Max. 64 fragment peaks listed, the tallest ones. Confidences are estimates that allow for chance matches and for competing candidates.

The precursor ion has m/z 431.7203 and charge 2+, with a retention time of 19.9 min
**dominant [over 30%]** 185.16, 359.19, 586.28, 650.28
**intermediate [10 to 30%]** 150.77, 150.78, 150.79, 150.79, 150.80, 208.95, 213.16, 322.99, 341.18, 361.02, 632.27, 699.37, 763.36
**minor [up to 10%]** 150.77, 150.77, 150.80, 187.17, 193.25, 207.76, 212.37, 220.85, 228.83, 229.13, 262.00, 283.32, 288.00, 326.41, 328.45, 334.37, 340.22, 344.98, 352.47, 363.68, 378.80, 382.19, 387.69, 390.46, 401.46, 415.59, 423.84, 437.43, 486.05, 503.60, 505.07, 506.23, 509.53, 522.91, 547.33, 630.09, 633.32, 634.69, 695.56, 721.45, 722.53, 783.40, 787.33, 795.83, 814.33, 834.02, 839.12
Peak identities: {"359.19": "y_3 +PDK", "506.23": "y_4 +M(+15.99)", "650.28": "y_6 +GS", "763.36": "y_7 +L", "382.19": "y_7(2+)", "213.16": "b_2 +VL", "341.18": "y_3-18", "586.28": "y_6-64", "632.27": "y_6-18", "699.37": "y_7-64", "185.16": "a_2"}
Possible identities:
- VLGSM(+15.99)PDK, 0.99
Mods: oxidation on M5 | Monoisotopic mass: 861.4266 Da | Precursor error: -0.6 ppm | Cleavages seen: 4 of 7 | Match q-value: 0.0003 | Taxon: Chlamydomonas reinhardtii | Neutral mass: 861.426 Da | Order taken from the database: G3-S4, P6-K8

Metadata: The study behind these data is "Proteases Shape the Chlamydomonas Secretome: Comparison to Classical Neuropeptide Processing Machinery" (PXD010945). Species of origin: Chlamydomonas reinhardtii. Conditions of this sample: material: soluble secretome of mating gametes; extract: SDS-PAGE gel slice, tryptic digest. Proteolysis: trypsin. Spectra from Orbitrap Fusion.